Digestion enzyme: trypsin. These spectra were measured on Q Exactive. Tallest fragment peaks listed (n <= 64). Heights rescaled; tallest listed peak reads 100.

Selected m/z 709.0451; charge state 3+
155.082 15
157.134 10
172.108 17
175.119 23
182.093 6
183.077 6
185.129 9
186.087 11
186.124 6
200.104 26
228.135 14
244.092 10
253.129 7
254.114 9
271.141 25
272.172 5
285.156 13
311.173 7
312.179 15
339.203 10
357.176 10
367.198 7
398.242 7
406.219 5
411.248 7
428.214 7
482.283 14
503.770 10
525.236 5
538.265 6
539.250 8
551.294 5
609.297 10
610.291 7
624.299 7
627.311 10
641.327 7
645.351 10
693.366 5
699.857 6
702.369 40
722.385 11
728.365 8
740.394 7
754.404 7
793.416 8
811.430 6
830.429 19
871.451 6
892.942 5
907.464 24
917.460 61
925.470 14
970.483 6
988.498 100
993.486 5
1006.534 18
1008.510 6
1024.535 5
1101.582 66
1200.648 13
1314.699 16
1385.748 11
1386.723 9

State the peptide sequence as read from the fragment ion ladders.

From precursor m/z 709.0451 and charge 3+, the neutral mass comes to 2124.113 Da.

With water plus a proton (19.018) as the starting point, the y ladder from the C-terminus reads:
y1 175.119: +156.101 = R
y2 312.179: +137.060 = H
y3 411.248: +99.069 = V
y4 482.283: +71.035 = A
y5 645.351: +163.068 = Y
y6 702.369: +57.018 = G
y7 830.429: +128.060 = Q
y8 917.460: +87.031 = S
y9 988.498: +71.038 = A
y10 1101.582: +113.084 = L/I
y11 1200.648: +99.066 = V
y12 1314.699: +114.051 = N
From the last y ion to the intact peptide (MH+): 810.42 = a gap, left open

b series (read from the N-terminus; start 1.007, a proton):
b2 200.104: +199.097 = a gap (could be A + Q, in either order)
b3 271.141: +71.037 = A
b? 627.311: +356.170 = a gap, left open
b? 740.394: +113.083 = L/I
b? 811.430: +71.036 = A
b? 925.470: +114.040 = N
b? 1024.535: +99.065 = V

From these steps alone: {199.097}A{356.170}LANVLASQGYAVHR. Mass does not tell L from I, so L stands for either.

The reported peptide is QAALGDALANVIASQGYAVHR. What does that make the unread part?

QA accounts for the 199.097 gap (calc. 199.096).
LGDA accounts for the 356.170 gap (calc. 356.170).
Its calculated mass is 2124.108 Da, and the precursor gives 2124.113.

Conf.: 99%
Fragment annotation: 157.13 is internal AL-CO; 172.11 is a2; 175.12 is y1; 182.09 is b2-H2O; 183.08 is b2-NH3; 185.13 is internal AL; 186.09 is internal AN; 200.10 is b2; 244.09 is internal GDA; 253.13 is b3-H2O; 254.11 is b3-NH3; 271.14 is b3; 285.16 is internal ANV; 312.18 is y2; 357.18 is internal ALGD; 367.20 is b4-NH3; 398.24 is internal LANV; 411.25 is y3; 482.28 is y4; 538.27 is b6-H2O; 539.25 is b6-NH3; 551.29 is y10^2+; 609.30 is b7-H2O; 610.29 is b7-NH3; 627.31 is b7; 645.35 is y5; 693.37 is y13^2+; 702.37 is y6; 722.39 is b8-H2O; 740.39 is b8; 793.42 is b9-H2O; 811.43 is b9; 830.43 is y7; 871.45 is y17^2+; 907.46 is b10-H2O; 917.46 is y8; 925.47 is b10; 970.48 is y9-H2O; 988.50 is y9; 1006.53 is b11-H2O; 1024.54 is b11; 1101.58 is y10; 1200.65 is y11; 1314.70 is y12